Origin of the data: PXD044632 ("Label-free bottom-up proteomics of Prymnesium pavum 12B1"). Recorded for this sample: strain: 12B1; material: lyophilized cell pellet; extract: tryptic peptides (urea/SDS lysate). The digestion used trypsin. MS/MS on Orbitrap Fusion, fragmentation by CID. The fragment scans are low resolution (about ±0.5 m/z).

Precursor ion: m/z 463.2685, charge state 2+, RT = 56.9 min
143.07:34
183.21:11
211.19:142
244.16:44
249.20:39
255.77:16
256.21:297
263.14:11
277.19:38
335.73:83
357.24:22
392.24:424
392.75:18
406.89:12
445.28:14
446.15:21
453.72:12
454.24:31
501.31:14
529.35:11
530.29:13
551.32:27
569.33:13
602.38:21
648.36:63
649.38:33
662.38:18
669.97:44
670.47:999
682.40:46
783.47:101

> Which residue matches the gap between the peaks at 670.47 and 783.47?
They sit 113.00 apart, and that matches leucine or isoleucine (L/I) (residue mass 113.08).

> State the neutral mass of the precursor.
924.522 Da, the result of (m/z minus 1.00728) times 2.

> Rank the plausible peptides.
AALPTDLPK
Posterior probability: 0.99

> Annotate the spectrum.
b2+ = 143.07, y2+ = 244.16, b3+ = 256.21, y6++ = 335.73, y3+ = 357.24, y7++ = 392.24, b6-H2O+ = 551.32, b6+ = 569.33, y6+ = 670.47, b7+ = 682.40, y7+ = 783.47

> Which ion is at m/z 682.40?
The ion at m/z 682.40 is b7+, corresponding to the first 7 residues (AALPTDL), charge 1+.